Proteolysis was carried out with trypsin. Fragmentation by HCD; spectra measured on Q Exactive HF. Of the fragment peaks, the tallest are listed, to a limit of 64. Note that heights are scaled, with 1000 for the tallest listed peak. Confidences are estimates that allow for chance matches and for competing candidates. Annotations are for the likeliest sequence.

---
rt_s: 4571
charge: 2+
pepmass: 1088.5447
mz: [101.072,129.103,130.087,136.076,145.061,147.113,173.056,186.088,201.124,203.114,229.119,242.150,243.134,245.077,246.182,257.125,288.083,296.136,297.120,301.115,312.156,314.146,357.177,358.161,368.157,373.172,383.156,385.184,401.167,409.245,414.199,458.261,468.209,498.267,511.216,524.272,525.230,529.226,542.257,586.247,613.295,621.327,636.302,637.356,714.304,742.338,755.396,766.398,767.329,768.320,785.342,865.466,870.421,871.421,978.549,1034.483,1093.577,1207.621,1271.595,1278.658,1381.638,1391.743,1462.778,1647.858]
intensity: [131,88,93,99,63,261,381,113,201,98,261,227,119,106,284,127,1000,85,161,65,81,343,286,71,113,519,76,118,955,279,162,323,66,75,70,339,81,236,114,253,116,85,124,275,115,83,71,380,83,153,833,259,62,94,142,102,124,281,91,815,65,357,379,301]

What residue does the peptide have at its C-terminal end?
K (lysine).

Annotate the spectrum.
147.113  y1
246.182  y2
409.245  y3
524.272  y4
637.356  y5
766.398  y6
865.466  y7
978.549  y8
1093.577  y9
1207.621  y10
1278.658  y11
1391.743  y12
1462.778  y13
1647.858  y15
173.056  b1
288.083  b2
401.167  b3
529.226  b4
586.247  b5
714.304  b6
785.342  b7
129.103  y1-H2O
130.087  y1-NH3
383.156  b3-H2O
511.216  b4-H2O
767.329  b7-H2O
768.320  b7-NH3
145.061  a1
373.172  a3
186.088  int. QG
201.124  int. DL-CO
229.119  int. DL
242.150  int. LQ
243.134  int. EL
257.125  int. GQA
301.115  int. AND
314.146  int. QGQ
357.177  int. DLQ
358.161  int. ELD
385.184  int. QGQA
414.199  int. DLQG
101.072  Imm-Q
136.076  Imm-Y

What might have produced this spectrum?
(+43.01)-EDLQGQAIANDIVELDYVK
Confidence: 0.90

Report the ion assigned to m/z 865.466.
m/z 865.466, ion y7, the last 7 residues (VELDYVK), charge 1+.

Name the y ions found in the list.
y1, y2, y3, y4, y5, y6, y7, y8, y9, y10, y11, y12, y13 and y15.

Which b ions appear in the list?
b1, b2, b3, b4, b5, b6 and b7.

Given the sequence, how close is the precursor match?
Computed m/z 1088.5420, giving +2.4 ppm error.